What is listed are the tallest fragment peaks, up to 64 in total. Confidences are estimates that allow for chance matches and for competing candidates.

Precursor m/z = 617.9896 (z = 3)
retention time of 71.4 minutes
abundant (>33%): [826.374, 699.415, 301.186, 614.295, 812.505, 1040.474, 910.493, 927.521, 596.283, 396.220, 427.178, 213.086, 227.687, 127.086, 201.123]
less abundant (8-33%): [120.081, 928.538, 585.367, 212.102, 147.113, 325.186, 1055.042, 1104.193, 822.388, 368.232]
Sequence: APNISMPDVDLNLK[+43.0058]GPK
Assignment confidence: high, 90%
Mods: carbamylation on K14
Monoisotopic mass: 1850.9560 Da
Error: -4.9 ppm
Intensity explained: 78%
Bonds covered: 9 of 16
Taxon: Homo sapiens
Measured neutral mass: 1850.947 Da
Order not fixed by the main ion series: A1-I4, S5-M6, P7-D8, L13-K14, G15-P16
Ion assignments: b8+ at 826.374, y6+ at 699.415, y3+ at 301.186, b6+ at 614.295, y7+ at 812.505, b10+ at 1040.474, y8-NH3+ at 910.493, y8+ at 927.521, b6-H2O+ at 596.283, b4+ at 396.220, int PDVD at 427.178, int PD at 213.086, int IS at 201.123, y5+ at 585.367, int PN at 212.102, y1+ at 147.113, int PNI at 325.186

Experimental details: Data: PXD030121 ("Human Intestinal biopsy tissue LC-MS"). The sample under study is from Homo sapiens. Experimental condition: material: colon biopsy tissue; clinical group: severe ulcerative colitis; treatment: none (no infliximab history). The proteins underwent trypsin digestion. Instrument used: Orbitrap Exploris 480. Fragmentation used: HCD.